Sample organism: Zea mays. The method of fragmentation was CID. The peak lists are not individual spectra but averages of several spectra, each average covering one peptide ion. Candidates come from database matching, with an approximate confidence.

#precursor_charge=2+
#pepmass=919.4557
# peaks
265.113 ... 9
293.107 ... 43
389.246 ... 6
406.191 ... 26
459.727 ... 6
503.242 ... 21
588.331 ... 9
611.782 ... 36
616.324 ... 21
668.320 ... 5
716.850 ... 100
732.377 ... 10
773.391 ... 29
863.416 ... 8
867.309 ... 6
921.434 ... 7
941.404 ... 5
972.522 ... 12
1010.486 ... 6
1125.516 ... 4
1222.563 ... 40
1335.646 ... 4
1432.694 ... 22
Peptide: YEIPLPDFMEVDTLR [high, 99%]
Modified residues: none | Molecular formula: C84H128N18O26S | Bonds covered: 9 of 14 | Stretches of unproven order: Y1-E2, E10-D12, T13-R15
Ions assigned:
a2+	265.113
b2+	293.107
y3+	389.246
b3+	406.191
b4+	503.242
a5+	588.331
y10++	611.782
b5+	616.324
y11++	668.320
y12++	716.850
y6+	732.377
y13++	773.391
y7+	863.416
y8+	1010.486
y9+	1125.516
y10+	1222.563
y11+	1335.646
y12+	1432.694